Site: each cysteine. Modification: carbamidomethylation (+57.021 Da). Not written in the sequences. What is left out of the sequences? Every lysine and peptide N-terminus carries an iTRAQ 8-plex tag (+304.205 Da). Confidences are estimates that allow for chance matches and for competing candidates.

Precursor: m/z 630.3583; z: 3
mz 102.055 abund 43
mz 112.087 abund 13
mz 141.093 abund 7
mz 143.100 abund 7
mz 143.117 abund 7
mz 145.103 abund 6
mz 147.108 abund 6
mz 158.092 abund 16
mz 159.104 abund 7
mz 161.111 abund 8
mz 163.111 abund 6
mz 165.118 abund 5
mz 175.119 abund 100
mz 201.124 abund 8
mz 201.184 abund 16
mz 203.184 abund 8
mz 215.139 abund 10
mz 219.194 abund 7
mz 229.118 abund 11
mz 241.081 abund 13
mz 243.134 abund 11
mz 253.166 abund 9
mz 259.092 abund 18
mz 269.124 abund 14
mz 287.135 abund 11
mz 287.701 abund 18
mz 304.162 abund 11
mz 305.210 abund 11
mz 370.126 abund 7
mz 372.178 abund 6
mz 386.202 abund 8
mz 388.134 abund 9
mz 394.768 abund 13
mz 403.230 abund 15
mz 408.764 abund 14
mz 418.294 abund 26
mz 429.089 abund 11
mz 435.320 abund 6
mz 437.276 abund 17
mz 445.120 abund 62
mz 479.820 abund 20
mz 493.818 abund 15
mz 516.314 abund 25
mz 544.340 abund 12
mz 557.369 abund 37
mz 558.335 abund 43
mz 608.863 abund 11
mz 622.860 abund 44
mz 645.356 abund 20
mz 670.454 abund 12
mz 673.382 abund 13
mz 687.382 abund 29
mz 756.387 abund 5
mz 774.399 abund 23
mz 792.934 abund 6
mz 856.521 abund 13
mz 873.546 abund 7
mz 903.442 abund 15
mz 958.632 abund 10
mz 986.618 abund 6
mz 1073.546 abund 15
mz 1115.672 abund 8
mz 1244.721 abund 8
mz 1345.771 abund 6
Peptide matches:
  LRLEGLEEEIVER | near certain
PTMs: only the fixed ones; Formula: C75[13C]7H141N22[15N]O27; Intensity explained: 71%; Cleavages seen: 11 of 12; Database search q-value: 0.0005; Observed mass: 1888.053 Da; Order not fixed by the main ion series: L3-E4
Ion assignments: 102.055 is imm. E, 112.087 is imm. R-NH3, 158.092 is y1-NH3+, 175.119 is y1+, 201.124 is internal-VE-CO, 215.139 is internal-LE-CO, 229.118 is internal-VE, 241.081 is internal-EE-H2O, 243.134 is internal-LE, 259.092 is internal-EE, 287.135 is y2-NH3+, 287.701 is b2++, 304.162 is y2+, 305.210 is whole tag, 370.126 is internal-EEE-H2O, 372.178 is internal-LEE, 386.202 is y3-NH3+, 388.134 is internal-EEE, 403.230 is y3+, 408.764 is b4++, 418.294 is b1+, 437.276 is b5++, 493.818 is b6++, 516.314 is y4+, 557.369 is b2-NH3+, 558.335 is b7++, 622.860 is b8++, 645.356 is y5+, 670.454 is b3-NH3+, 687.382 is b9++, 756.387 is y6-H2O+, 774.399 is y6+, 856.521 is b5-NH3+, 873.546 is b5+, 903.442 is y7+, 1073.546 is y9+, 1115.672 is b7+, 1244.721 is b8+

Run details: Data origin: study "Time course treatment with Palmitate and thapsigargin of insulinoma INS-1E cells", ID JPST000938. The sample was sourced from Rattus rattus. Sample conditions: material: INS-1E insulinoma cells; strain: INS-1E. The protein sample was treated with trypsin for digestion. Which instrument and fragmentation? LTQ Orbitrap Velos and HCD.